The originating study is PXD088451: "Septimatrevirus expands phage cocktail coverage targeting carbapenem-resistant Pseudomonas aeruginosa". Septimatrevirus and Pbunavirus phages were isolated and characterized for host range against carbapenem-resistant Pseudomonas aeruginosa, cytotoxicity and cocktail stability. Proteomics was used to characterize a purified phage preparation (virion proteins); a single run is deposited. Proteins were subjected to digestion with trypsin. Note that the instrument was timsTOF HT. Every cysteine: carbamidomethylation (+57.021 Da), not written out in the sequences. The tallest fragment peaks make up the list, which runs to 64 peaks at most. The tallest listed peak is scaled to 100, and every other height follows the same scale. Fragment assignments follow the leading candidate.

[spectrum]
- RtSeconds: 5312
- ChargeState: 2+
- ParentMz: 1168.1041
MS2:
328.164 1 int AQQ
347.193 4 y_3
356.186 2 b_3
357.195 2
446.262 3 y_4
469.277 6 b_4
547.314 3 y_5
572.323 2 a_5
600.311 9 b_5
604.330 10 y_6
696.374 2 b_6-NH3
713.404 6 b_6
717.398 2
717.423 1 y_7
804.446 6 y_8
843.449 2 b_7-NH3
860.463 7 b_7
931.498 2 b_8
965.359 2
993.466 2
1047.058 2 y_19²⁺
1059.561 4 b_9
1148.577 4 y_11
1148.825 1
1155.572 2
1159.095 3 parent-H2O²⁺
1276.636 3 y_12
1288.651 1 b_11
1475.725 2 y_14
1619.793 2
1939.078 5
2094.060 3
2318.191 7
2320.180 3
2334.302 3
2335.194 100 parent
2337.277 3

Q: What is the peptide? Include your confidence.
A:
* NQLIMLFAQQTDQSLGTVEAK (almost certain)

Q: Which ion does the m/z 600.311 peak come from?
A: The ion at m/z 600.311 is b_5, corresponding to the first 5 residues (NQLIM), charge 1+.

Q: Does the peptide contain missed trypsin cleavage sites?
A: It has none.

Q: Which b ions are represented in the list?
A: b3, b4, b5, b6, b7, b8, b9 and b11.